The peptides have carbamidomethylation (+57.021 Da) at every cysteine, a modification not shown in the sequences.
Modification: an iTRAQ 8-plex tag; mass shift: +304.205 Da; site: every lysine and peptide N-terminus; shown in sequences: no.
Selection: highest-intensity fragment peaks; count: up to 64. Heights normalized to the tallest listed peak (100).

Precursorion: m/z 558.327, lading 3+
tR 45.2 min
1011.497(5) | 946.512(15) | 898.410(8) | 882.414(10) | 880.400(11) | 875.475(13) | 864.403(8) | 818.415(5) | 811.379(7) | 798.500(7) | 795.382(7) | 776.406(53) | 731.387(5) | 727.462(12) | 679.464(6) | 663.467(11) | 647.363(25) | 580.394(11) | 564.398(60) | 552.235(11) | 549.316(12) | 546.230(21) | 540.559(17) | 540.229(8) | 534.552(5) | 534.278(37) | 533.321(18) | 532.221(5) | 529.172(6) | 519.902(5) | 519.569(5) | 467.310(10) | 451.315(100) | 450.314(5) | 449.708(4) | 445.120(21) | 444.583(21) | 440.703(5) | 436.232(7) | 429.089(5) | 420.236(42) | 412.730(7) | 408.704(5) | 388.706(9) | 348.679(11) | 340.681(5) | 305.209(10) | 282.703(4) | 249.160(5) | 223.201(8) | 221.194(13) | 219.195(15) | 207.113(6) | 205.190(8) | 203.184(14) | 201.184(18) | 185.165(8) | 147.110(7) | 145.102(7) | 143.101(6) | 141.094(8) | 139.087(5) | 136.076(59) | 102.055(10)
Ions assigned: 451.315 is y1 | 564.398 is y2 | 282.703 is y2++ | 727.462 is y3 | 798.500 is y4 | 420.236 is b1 | 534.278 is b2 | 647.363 is b3 | 776.406 is b4 | 875.475 is b5 | 946.512 is b6 | 102.055 is Imm-E | 136.076 is Imm-Y | 305.209 is whole tag
Possible identities:
* DNIEVAYLK, secure, 99%
PTMs: only the fixed ones; Formula: C62[13C]14H125N17[15N]2O22; Explained intensity: 50%; Backbone bonds with an ion: 8 of 8; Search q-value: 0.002; From protein: Insulin-degrading enzyme (Ide, P35559); Position in protein: 921-929; Precursor neutral mass: 1671.959 Da; Order not shown by the fragments: none

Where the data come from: Species sampled: Rattus rattus. Rat INS-1E insulinoma cells were treated with palmitate or thapsigargin over a time course (0, 4, 16, 24 h) in biological duplicate, each set labelled with iTRAQ 8-plex. The study maps the beta-cell proteome response to lipotoxicity and ER stress. The proteins had been digested by trypsin. The fragmentation method was HCD, and the measurements were made on LTQ Orbitrap Velos.